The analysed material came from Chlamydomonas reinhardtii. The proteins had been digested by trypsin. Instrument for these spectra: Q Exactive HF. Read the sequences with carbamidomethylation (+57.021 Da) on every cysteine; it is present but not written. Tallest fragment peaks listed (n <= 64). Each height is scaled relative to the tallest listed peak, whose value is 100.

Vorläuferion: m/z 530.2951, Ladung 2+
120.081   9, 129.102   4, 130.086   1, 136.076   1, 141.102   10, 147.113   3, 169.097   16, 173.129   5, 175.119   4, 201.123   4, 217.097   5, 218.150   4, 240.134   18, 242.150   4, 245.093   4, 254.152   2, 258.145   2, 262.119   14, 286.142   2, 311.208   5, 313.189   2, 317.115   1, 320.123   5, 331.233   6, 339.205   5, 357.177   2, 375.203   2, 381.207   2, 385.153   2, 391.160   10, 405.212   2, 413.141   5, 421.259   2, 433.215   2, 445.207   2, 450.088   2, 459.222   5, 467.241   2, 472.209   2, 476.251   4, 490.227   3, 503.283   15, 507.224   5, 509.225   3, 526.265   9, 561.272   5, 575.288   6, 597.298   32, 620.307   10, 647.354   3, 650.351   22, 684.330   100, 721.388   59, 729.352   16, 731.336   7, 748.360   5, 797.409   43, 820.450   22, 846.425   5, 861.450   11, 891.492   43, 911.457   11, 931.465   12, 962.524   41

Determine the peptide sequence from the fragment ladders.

The neutral mass calculated from the precursor m/z 530.2951 and charge 2+ is 1058.576 Da.

We read the y series from the C-terminus, starting from water plus a proton (19.018):
y1 147.113: +128.095 = K
y2 218.150: +71.037 = A
y3 331.233: +113.083 = L/I
y5 503.283: +172.050 = a mass that would fit D + G
y6 650.351: +147.068 = F
y7 721.388: +71.037 = A
y8 820.450: +99.062 = V
y9 891.492: +71.042 = A
y10 962.524: +71.032 = A
Between the last y ion and the whole peptide (MH+): 97.06 = P

b ladder, starting at 1.007 for a proton, read from the N-terminus:
b2 169.097: +168.090 = a mass that would fit A + P
b3 240.134: +71.037 = A
b4 339.205: +99.071 = V
b ion 729.352: +390.147 = an open gap
From the end of the b ladder to the whole peptide (MH+, less water): 312.22 = a mass that would fit R + R

What the steps support is PAAVAF<gap 172.050>LAK; they leave the rest open. L = Leu or Ile.

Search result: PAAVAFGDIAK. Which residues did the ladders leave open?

The gap of 172.050 is GD, calculated 172.048.
The whole peptide comes to 1058.576 Da, against 1058.576 measured.

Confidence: 99%
Ions assigned:
- 721.388: y7
- 891.492: y9
- 962.524: y10
- 650.351: y6
- 820.450: y8
- 240.134: b3
- 169.097: b2
- 729.352: b8
- 503.283: y5
- 141.102: a2
- 391.160: internal-AFGD
- 120.081: imm. F
- 331.233: y3
- 311.208: a4
- 320.123: internal-FGD
- 339.205: b4
- 218.150: y2
- 201.123: y2-NH3
- 242.150: internal-AAV
- 129.102: y1-H2O
- 147.113: y1
- 357.177: internal-GDIA
- 375.203: internal-VAFG
- 313.189: internal-AAVA
- 130.086: y1-NH3